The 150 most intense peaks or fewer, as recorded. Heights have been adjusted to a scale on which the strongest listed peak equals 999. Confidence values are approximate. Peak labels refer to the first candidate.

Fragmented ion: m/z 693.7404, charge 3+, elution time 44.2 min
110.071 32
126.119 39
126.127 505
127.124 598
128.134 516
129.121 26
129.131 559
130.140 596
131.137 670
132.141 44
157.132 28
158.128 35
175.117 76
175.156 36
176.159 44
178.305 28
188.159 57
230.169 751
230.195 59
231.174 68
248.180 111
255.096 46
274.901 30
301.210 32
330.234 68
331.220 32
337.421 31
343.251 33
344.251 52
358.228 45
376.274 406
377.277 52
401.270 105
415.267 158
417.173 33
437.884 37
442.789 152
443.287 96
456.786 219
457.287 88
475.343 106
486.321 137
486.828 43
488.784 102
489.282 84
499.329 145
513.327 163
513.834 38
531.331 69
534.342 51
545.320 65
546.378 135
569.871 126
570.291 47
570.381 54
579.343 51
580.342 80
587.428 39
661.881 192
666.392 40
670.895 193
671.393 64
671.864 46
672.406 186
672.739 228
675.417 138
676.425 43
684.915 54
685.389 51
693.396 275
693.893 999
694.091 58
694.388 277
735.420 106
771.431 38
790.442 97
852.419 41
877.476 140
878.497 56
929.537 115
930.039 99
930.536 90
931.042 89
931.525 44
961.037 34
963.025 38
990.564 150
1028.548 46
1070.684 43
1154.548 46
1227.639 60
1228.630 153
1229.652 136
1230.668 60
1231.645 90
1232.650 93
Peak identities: 376.274 [y1 +K(tmt)] | 475.343 [y2 +V] | 546.378 [y3 +A] | 675.417 [y4 +E] | 790.442 [y5 +D] | 877.476 [y6 +S] | 990.564 [y7 +L] | 587.428 [b1 +(tmt)-K(tmt)] | 415.267 [b3^2 +QN] | 488.784 [b4^2 +M(ox)] | 545.320 [b5^2 +I] | 1232.650 [y9-18] | 672.406 [precursor-64^3] | 230.169 [tag ion] | 126.119 [reporter ion] | 126.127 [reporter ion] | 127.124 [reporter ion] | 128.134 [reporter ion] | 129.131 [reporter ion] | 130.140 [reporter ion] | 131.137 [reporter ion] | 132.141 [reporter ion 13C] | 231.174 [tag ion 13C] | 377.277 [y1 13C] | 489.282 [b4^2 13C] | 672.739 [precursor-64^3 13C] | 676.425 [y4 13C]
First choice: (tmt)-K(tmt)QNM(ox)ILSDEAVK(tmt) (firm, 99%)
Mods: a TMT 6/10/11-plex tag on the N-terminus, a TMT 6/10/11-plex tag on K1, oxidation on M4 and a TMT 6/10/11-plex tag on K12 | Chemical formula: C82[13C]12H162N19[15N]3O27S | Calculated mass: 2078.2014 Da | Mass error: -1.0 ppm | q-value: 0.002 | Protein match: Transport and Golgi organization protein 1 homolog (Mia3, Q8BI84) | Residues: 1280-1291 | Species: Mus musculus | Observed mass: 2078.199 Da | Order not fixed by the main ion series: Q2-N3

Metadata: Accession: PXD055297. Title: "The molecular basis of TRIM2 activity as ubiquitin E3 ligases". Species listed for the study: Homo sapiens and Mus musculus. Sample details: method: TMT isobaric labelling, high pH reversed-phase fractionation, nanoLC-MS/MS DDA; fraction: fraction 3. enzyme=trypsin. Precursor fragmentation: HCD.